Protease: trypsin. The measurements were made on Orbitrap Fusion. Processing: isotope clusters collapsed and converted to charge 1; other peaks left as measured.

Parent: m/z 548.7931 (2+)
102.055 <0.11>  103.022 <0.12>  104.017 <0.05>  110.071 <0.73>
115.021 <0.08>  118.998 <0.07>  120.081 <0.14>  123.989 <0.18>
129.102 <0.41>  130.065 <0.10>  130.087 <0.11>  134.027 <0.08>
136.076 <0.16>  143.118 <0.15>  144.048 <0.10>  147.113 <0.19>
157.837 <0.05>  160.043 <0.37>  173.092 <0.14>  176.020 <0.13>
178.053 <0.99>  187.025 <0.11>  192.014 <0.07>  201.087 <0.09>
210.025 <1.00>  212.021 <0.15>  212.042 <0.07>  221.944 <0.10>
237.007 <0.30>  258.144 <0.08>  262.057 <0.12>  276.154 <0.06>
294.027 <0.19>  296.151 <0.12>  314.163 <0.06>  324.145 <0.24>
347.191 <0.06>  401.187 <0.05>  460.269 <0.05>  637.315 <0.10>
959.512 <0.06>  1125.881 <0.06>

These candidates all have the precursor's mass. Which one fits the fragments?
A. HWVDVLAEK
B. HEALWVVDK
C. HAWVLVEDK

A, i.e. HWVDVLAEK.

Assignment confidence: 0.99
Fragment annotation:
imm E	102.055
imm H	110.071
y1-H2O	129.102
y1-NH3	130.087
y1	147.113
y2-H2O	258.144
y2	276.154
a2	296.151
b2	324.145
y3	347.191
y4	460.269
b5	637.315
y8	959.512